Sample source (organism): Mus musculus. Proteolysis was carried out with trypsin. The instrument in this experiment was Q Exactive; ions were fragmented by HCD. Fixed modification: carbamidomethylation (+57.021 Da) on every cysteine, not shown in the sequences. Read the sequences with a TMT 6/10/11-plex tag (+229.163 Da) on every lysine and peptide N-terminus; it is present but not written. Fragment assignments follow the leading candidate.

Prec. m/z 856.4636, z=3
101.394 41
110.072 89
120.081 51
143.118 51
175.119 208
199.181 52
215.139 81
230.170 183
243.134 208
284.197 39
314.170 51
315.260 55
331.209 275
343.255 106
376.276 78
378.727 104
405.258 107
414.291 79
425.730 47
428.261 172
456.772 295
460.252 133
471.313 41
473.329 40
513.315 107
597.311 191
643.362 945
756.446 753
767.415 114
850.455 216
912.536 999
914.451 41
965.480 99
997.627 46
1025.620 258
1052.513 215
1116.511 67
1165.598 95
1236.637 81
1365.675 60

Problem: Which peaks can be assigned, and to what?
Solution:
175.119 y1
331.209 y3
460.252 y4
597.311 y5
767.415 y7
914.451 y8
1116.511 y10
343.255 b1
414.291 b2
471.313 b3
643.362 b5
756.446 b6
912.536 b8
1025.620 b9
965.480 y9-CH4SO
1052.513 y10-CH4SO
1165.598 y11-CH4SO
1236.637 y12-CH4SO
1365.675 y13-CH4SO
315.260 a1
997.627 a9
850.455 parent-H2O+++
215.139 internal LE-CO
243.134 internal LE
284.197 internal GLL
314.170 internal LEA
110.072 imm(H)
230.170 whole tag

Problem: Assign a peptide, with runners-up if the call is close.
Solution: LAGGDLVGLLEALSDM(+15.99)GLHEGVR
Match probability: 99%
Lower-ranked matches: none close

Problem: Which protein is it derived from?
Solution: Nuclear factor NF-kappa-B p100 subunit (Nfkb2, Q9WTK5), residues 823 to 845.

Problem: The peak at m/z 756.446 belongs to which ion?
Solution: At m/z 756.446: b6, corresponding to the first 6 residues (LAGGDL), charge 1+.

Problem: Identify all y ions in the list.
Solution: y1, y3, y4, y5, y7, y8 and y10.

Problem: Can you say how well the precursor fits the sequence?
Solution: By calculation the m/z is 856.4615, which means an error of +2.4 ppm.